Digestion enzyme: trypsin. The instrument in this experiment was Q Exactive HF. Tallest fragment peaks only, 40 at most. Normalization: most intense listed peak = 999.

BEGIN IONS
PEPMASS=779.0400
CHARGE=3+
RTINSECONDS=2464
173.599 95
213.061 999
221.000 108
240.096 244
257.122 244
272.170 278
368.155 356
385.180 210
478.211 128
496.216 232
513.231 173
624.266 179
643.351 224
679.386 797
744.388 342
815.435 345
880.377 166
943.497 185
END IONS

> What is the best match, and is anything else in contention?
[Gln->pyro-Glu]-QQQQQQQQQQQQATSAAAAPR
Conf.: 99%
Close rivals: none in contention

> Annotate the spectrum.
240.096 (b2) | 257.122 (internal QQ) | 272.170 (y2) | 368.155 (b3) | 385.180 (internal QQQ) | 478.211 (b4-H2O) | 496.216 (b4) | 624.266 (b5) | 643.351 (y7) | 744.388 (y8) | 815.435 (y9) | 880.377 (b7) | 943.497 (y10)

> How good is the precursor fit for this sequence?
A theoretical m/z of 779.0426 puts the error at -3.4 ppm.

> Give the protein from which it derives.
Fe2OG dioxygenase domain-containing protein (CHLRE_03g146087v5, A0A2K3DVE4), residues 138 to 158.